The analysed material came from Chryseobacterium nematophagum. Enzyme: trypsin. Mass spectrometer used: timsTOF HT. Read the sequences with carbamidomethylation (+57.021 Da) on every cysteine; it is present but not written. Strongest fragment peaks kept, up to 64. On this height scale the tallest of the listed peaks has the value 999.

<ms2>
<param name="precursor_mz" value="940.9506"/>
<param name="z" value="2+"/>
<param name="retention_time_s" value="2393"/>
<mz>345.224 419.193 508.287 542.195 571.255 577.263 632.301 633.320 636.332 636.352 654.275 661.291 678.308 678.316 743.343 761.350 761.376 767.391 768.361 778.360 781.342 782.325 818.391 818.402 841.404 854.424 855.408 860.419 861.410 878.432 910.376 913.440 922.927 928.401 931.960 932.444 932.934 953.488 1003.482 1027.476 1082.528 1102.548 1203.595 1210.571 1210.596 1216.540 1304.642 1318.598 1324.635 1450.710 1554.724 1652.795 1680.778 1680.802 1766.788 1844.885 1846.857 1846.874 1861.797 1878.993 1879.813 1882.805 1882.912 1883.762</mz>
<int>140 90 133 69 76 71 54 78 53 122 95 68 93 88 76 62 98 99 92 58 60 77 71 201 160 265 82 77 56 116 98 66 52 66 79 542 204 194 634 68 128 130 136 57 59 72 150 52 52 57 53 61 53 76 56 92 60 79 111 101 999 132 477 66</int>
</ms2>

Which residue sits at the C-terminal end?
Arginine (R).

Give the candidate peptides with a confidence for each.
SLNDFTTVANGGATLDER
Chance of being right: 99%
Runners-up: none

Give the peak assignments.
419.193 -> y3; 633.320 -> y5; 761.376 -> y7; 818.402 -> y8; 932.444 -> y9; 1003.482 -> y10; 1102.548 -> y11; 1203.595 -> y12; 1304.642 -> y13; 1680.778 -> y16; 577.263 -> b5; 678.308 -> b6; 878.432 -> b8; 761.350 -> b7-H2O; 860.419 -> b8-H2O
Probable second peptide in the scan: IDVDNNQEVSMQYGIR (2+), giving 345.224 -> y3; 508.287 -> y4; 767.391 -> y6; 854.424 -> y7; 928.401 -> b8; 953.488 -> y8; 1082.528 -> y9; 1324.635 -> y11